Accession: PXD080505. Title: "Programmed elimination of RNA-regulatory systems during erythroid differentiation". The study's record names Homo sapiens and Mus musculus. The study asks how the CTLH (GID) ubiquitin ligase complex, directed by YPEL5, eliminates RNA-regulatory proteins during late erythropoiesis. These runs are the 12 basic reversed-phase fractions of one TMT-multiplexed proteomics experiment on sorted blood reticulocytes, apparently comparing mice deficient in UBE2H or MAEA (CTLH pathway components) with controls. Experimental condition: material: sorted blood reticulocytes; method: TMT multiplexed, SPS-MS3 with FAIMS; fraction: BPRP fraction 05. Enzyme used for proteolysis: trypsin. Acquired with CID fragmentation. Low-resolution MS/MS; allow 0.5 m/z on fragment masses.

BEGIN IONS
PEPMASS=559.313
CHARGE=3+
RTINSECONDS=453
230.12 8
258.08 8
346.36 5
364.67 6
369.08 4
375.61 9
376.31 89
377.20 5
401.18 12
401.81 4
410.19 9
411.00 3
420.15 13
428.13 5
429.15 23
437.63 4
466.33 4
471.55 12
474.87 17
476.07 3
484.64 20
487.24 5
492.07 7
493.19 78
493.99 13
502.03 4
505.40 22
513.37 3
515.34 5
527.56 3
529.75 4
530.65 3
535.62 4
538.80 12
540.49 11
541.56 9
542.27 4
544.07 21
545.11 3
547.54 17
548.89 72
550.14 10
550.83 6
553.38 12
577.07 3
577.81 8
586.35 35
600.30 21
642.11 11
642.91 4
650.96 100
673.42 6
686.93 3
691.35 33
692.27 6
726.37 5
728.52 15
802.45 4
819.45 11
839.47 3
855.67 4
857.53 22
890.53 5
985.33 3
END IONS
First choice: K(tmt)LEQEQEGEK(tmt)
Probability: 70%
Close rivals: (tmt)-KLEQEQEGEK(tmt) 20%
Observed mass: 1674.917 Da
Assigned peaks, taking the likeliest candidate: 376.31 y1; 377.20 y1 isotope; 410.19 y5++; 429.15 b5++; 474.87 y6++; 493.19 b6++; 505.40 y2; 538.80 y7++; 548.89 b7-H2O++; 553.38 p-H2O+++; 586.35 b8++; 600.30 b3; 642.11 b9-H2O++; 650.96 b9++; 673.42 y4-H2O; 691.35 y4; 692.27 y4 isotope; 728.52 b4; 802.45 y5-NH3; 819.45 y5; 839.47 b5-H2O; 857.53 b5